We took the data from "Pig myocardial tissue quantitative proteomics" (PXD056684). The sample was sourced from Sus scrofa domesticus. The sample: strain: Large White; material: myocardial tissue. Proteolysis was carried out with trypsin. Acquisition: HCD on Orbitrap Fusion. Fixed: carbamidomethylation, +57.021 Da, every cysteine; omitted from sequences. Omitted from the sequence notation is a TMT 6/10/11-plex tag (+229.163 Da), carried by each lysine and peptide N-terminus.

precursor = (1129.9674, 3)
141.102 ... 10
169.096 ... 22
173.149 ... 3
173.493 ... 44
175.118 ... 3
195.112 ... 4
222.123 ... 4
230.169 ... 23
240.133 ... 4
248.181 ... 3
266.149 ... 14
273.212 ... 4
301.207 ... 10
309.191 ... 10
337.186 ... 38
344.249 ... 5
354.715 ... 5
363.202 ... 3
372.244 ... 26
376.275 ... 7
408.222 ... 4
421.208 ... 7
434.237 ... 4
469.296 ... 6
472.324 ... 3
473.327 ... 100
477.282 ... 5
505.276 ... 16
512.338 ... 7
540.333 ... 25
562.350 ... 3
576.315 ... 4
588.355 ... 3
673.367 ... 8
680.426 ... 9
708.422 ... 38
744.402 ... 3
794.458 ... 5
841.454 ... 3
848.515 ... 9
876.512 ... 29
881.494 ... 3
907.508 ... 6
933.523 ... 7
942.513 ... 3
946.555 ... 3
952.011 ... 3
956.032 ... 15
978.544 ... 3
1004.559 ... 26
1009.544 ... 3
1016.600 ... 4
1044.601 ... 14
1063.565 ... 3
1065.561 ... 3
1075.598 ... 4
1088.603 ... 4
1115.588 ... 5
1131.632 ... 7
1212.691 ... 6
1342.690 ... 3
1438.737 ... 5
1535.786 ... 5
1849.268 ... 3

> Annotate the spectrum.
mz,ion
473.327,y2+
708.422,b6+
337.186,internal-APAP
876.512,b8+
1004.559,y14++
372.244,b2+
540.333,b4+
230.169,whole tag
169.096,internal-AP
505.276,internal-PAPAPA
956.032,y13++
1044.601,b10+
266.149,internal-PAP
141.102,internal-AP-CO
301.207,b1+
848.515,a8+
680.426,a6+
933.523,y6+
512.338,a4+
376.275,y1+
421.208,internal-PPPE
907.508,y12++
1212.691,b12+
469.296,b3+
794.458,y10++
344.249,a2+
240.133,internal-APA
434.237,internal-PAPAP
195.112,internal-PP
273.212,a1+
1016.600,a10+
1088.603,y16++
363.202,internal-PAPP
881.494,internal-PEPAKE
588.355,y3+

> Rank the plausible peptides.
1) AAPAPAPAPAPAPAPPPEPAKEPTFDPK (prob. 0.99)

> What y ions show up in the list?
y1, y2, y3, y6, y10, y12, y13, y14 and y16.